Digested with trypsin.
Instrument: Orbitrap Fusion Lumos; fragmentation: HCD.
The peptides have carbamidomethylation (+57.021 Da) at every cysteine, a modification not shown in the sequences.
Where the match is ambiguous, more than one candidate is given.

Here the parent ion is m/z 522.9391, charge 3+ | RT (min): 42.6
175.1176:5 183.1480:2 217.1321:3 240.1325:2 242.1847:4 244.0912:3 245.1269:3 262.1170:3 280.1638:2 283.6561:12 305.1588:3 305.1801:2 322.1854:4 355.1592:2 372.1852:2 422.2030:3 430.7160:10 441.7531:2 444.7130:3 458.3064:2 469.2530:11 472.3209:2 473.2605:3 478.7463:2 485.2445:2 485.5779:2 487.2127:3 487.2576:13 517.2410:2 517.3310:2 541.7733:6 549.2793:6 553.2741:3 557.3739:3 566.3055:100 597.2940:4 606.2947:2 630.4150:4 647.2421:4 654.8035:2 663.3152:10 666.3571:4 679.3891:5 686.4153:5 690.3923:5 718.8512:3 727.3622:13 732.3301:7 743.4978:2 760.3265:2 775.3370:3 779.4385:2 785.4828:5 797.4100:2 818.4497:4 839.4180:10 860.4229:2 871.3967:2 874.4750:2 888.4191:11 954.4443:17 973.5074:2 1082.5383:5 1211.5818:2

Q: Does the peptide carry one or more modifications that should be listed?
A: Yes. To report: deamidation on Q4.

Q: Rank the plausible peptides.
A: IKNQ[+0.9840]KDCIPFFR [secure, 98%]

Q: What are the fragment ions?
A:
566.3055: y4
954.4443: y7
727.3622: y11^2+
283.6561: y4^2+
469.2530: y3
888.4191: b7
839.4180: y6
663.3152: y10^2+
541.7733: y8^2+
549.2793: y4-NH3
1082.5383: y8
175.1176: y1
679.3891: y5
597.2940: y9-H2O^2+
322.1854: y2
242.1847: b2
217.1321: internal PF-CO
245.1269: internal PF
487.2127: internal NQ[+0.9840]KD
244.0912: internal NQ[+0.9840]
305.1588: y2-NH3
444.7130: b7^2+
718.8512: y11-NH3^2+
372.1852: internal KNQ[+0.9840]
517.2410: internal KDCI
485.5779: y11^3+ isotope
654.8035: y10-NH3^2+
860.4229: a7
1211.5818: y9
606.2947: y9^2+
485.2445: y11^3+
871.3967: b7-NH3